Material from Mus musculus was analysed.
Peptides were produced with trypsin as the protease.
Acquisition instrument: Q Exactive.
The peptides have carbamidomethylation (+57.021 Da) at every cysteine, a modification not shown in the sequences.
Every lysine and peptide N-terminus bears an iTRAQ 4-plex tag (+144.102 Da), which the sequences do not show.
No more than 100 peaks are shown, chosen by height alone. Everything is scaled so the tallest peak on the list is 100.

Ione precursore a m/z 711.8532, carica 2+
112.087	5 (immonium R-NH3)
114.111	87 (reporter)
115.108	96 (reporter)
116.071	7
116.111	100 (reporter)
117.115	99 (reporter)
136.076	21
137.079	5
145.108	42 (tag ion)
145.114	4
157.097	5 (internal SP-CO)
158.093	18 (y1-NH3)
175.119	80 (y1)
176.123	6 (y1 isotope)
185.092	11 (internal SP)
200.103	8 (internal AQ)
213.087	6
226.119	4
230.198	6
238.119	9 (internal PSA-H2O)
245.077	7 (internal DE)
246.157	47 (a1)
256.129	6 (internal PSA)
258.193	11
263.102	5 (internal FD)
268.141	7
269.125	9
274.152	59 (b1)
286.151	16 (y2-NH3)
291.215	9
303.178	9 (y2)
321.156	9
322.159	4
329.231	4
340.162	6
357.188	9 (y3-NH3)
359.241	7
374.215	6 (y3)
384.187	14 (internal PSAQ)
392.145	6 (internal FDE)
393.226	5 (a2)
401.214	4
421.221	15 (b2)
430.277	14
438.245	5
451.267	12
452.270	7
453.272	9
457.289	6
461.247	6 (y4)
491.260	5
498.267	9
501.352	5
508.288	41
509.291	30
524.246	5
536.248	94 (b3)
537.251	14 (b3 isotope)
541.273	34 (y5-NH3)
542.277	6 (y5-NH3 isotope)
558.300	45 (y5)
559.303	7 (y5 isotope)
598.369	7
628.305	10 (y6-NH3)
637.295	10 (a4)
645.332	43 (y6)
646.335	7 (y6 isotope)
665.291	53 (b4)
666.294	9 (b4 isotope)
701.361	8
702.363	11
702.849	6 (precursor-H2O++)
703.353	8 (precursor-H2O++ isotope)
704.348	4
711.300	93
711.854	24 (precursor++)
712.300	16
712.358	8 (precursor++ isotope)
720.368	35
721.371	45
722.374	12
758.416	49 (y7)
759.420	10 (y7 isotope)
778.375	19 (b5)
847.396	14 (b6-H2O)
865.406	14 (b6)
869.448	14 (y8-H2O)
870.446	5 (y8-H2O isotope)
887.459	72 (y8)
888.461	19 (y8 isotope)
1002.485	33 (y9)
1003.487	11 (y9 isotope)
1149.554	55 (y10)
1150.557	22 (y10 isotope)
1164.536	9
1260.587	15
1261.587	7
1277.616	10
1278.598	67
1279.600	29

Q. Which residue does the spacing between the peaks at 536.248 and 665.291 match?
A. The spacing of 129.043 matches glutamate (E), whose residue mass is 129.043.

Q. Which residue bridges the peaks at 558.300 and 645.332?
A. It works out to 87.032, which fits serine (S) (residue mass 87.032).

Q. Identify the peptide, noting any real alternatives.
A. EFDELSPSAQR (0.99)

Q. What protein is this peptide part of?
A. Sarcoplasmic/endoplasmic reticulum calcium ATPase 2 (Atp2a2, O55143), residues 656 to 666.

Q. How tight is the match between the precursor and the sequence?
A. Theory gives m/z 711.8527; the error is then +0.7 ppm.